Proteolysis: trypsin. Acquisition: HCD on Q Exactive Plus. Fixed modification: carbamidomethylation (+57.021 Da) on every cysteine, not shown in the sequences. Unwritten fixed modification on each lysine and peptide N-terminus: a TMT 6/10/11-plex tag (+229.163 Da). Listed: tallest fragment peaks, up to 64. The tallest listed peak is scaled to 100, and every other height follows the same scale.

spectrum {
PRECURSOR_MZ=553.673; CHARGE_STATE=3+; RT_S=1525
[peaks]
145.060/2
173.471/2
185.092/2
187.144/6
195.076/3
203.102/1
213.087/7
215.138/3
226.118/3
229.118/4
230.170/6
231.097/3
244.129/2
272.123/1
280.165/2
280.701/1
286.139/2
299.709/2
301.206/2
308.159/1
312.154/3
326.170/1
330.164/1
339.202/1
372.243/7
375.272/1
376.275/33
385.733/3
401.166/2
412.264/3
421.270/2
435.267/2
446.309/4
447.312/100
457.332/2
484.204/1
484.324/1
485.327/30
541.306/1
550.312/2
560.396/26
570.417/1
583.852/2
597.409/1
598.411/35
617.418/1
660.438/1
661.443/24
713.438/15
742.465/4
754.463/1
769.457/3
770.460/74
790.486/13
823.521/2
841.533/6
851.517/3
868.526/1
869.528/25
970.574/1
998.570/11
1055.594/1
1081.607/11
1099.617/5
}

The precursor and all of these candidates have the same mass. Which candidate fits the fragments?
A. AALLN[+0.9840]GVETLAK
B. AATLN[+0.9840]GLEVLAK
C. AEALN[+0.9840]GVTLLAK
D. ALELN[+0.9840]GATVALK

Pick A, AALLN[+0.9840]GVETLAK. b and y ions matched in the spectrum: 15 for A, 7 for B, 6 for C and 5 for D.

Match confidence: secure
Explained peaks:
m/z 376.275: y1
m/z 447.312: y2
m/z 560.396: y3
m/z 280.701: y3^2+
m/z 661.443: y4
m/z 790.486: y5
m/z 301.206: b1
m/z 372.243: b2
m/z 485.327: b3
m/z 598.411: b4
m/z 713.438: b5
m/z 770.460: b6
m/z 869.528: b7
m/z 998.570: b8
m/z 1099.617: b9
m/z 851.517: b7-18
m/z 1081.607: b9-18
m/z 457.332: a3
m/z 570.417: a4
m/z 742.465: a6
m/z 841.533: a7
m/z 970.574: a8
m/z 187.144: internal TL-28
m/z 203.102: internal ET-28
m/z 213.087: internal ET-18
m/z 215.138: internal TL
m/z 229.118: internal LN[+0.9840]
m/z 231.097: internal ET
m/z 272.123: internal N[+0.9840]GV
m/z 286.139: internal LN[+0.9840]G
m/z 312.154: internal VET-18
m/z 330.164: internal VET
m/z 401.166: internal N[+0.9840]GVE
m/z 230.170: intact tag